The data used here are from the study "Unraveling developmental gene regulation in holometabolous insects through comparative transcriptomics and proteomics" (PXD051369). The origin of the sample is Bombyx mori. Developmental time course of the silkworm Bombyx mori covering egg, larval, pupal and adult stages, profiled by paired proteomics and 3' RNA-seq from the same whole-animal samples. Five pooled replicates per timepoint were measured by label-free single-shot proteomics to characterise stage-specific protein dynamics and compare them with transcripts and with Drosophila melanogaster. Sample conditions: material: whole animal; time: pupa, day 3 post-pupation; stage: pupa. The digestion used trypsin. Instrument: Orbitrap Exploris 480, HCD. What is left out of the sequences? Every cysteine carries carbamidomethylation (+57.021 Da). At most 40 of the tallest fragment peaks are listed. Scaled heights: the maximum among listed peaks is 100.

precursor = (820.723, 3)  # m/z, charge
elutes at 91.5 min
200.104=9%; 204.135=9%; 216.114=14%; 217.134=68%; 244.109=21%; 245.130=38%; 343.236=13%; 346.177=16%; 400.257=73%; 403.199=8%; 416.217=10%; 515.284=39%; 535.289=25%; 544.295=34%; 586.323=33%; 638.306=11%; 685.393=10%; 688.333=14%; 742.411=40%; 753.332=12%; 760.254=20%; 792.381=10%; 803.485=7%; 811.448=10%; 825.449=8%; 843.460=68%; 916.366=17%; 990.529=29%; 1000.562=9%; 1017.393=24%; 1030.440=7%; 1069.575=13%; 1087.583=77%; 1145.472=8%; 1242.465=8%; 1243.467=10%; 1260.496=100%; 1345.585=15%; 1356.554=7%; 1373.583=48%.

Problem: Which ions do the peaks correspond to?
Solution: y3 +PVK at 343.236; y4 +G at 400.257; y5 +N[Deamidated] at 515.284; y6 +A at 586.323; y7 +V at 685.393; y8 +G at 742.411; y9 +T at 843.460; y10 +F at 990.529; y11 +P at 1087.583; y11(2+) at 544.295; b2 +GW at 244.109; b6 at 638.306; b7 +D at 753.332; b9 +YN at 1030.440; b10 +D at 1145.472; b11 +D at 1260.496; b12 +I at 1373.583; y9-H2O at 825.449; y11-H2O at 1069.575; y11-H2O(2+) at 535.289; b11-NH3 at 1243.467; b12-NH3 at 1356.554; a2 at 216.114; a12 at 1345.585; internal PF-CO at 217.134; internal PF at 245.130; internal PFT at 346.177; internal PFTG at 403.199

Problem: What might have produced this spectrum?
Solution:
1) GWTGVHDYNDDIPFTGVAN[Deamidated]GPVK | very high, 99%